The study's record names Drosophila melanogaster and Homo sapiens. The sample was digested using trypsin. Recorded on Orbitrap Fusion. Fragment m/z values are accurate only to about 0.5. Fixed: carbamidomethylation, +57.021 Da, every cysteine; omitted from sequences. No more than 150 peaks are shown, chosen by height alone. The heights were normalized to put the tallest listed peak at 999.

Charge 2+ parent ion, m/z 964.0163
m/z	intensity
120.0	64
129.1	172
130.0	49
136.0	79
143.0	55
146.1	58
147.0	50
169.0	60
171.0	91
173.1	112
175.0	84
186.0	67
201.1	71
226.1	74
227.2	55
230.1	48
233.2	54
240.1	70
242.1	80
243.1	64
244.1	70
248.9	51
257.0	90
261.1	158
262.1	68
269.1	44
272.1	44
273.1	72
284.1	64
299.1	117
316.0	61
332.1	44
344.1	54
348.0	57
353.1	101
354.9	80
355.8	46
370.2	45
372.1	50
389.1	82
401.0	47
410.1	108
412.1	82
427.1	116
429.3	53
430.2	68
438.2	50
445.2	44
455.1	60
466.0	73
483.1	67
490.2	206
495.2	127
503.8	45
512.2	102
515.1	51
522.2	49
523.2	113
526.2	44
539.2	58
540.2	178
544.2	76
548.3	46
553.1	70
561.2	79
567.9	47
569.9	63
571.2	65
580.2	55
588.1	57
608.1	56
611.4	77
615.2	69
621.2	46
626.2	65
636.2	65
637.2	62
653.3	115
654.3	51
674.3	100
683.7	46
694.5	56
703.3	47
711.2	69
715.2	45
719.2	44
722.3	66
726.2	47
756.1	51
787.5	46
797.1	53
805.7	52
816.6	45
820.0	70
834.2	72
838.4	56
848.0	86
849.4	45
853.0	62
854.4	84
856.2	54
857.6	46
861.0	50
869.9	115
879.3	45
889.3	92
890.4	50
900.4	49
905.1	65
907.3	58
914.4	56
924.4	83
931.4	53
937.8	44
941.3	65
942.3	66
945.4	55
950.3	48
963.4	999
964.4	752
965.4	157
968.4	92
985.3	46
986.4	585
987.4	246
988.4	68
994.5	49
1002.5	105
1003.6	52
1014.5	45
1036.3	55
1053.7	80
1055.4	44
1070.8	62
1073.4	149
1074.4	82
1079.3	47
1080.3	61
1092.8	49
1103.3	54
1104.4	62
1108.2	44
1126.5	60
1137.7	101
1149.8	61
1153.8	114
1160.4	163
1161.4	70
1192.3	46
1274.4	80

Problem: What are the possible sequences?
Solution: GLQQLLNSSPGGTLATQNK - 0.99

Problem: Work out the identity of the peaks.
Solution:
mz,ion
147.0,y1+
261.1,y2+
389.1,y3+
490.2,y4+
561.2,y5+
674.3,y6+
445.2,y9++
986.4,y10+
1073.4,y11+
1160.4,y12+
879.3,y17++
171.0,b2+
299.1,b3+
427.1,b4+
540.2,b5+
653.3,b6+
854.4,b8+
941.3,b9+
129.1,y1-H2O+
244.1,y2-NH3+
372.1,y3-NH3+
544.2,y5-NH3+
968.4,y10-H2O+
1055.4,y11-H2O+
410.1,b4-NH3+
522.2,b5-H2O+
523.2,b5-NH3+
636.2,b6-NH3+
924.4,b9-NH3+
143.0,a2+
512.2,a5+
654.3,b6+ 13C
987.4,y10+ 13C
1074.4,y11+ 13C
1161.4,y12+ 13C

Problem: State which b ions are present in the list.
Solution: b2, b3, b4, b5, b6, b8 and b9.